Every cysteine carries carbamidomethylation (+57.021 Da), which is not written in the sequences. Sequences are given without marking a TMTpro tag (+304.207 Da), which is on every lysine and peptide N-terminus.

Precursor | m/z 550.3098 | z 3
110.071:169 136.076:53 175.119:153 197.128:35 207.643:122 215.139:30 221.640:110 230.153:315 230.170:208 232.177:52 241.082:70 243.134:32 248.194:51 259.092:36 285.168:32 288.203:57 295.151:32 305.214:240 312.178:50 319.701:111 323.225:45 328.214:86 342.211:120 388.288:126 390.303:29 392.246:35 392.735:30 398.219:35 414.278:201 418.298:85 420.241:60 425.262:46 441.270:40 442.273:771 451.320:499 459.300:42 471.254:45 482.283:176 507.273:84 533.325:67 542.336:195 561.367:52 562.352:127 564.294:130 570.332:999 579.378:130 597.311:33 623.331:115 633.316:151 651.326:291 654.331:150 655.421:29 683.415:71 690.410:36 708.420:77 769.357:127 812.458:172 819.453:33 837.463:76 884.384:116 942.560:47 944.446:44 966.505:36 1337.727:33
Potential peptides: {"HQLEEEQK": "99%"}
Modifications: only the fixed ones | Elemental formula: C59[13C]14H119N15[15N]4O23 | Matched intensity: 56% | Backbone bonds with an ion: 7 of 7 | From protein: Targeting protein for Xklp2 (Tpx2, A2APB8) | Residues: 609-616 | Organism: Mus musculus | Neutral mass: 1647.908 Da
What each peak is: 110.071: imm. H; 215.139: int. LE-CO; 221.640: b1^2; 241.082: int. EE-H2O; 243.134: int. LE; 259.092: int. EE; 305.214: intact tag; 342.211: b3^2; 398.219: b4-NH3^2; 414.278: a1; 442.273: b1; 451.320: y1; 471.254: b5^2; 542.336: a2; 561.367: y2-H2O; 562.352: y2-NH3; 570.332: b2; 579.378: y2; 655.421: a3; 683.415: b3; 690.410: y3-H2O; 708.420: y3; 812.458: b4; 819.453: y4-H2O; 837.463: y4; 966.505: y5

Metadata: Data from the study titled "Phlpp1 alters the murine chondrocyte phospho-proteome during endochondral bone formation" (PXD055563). The biological source of the sample is Mus musculus. Recorded for this sample: material: chondrocytes; extract: total protein (unenriched); fraction: 04. The protease used was trypsin. These spectra were measured on Orbitrap Fusion Lumos.